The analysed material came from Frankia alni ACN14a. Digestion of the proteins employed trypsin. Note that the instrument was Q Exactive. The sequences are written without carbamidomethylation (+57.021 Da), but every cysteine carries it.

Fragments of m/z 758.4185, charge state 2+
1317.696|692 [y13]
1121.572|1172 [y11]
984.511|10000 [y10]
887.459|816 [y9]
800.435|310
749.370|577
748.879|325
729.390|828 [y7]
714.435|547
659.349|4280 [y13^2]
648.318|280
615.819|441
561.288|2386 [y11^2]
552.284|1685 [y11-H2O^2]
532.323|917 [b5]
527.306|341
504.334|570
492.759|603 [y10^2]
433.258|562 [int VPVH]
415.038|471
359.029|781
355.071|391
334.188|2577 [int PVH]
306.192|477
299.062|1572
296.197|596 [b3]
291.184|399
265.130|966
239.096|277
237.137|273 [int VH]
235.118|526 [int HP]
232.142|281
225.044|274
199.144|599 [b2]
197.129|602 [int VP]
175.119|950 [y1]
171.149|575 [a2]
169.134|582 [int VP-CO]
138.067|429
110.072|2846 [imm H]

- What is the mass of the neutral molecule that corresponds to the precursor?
  First m/z − 1.00728, then × 2: 1514.822 Da.

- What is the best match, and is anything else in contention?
  1. VVPVHPSAPTVAGER (prob. 99%)

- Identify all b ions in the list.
  b2, b3 and b5.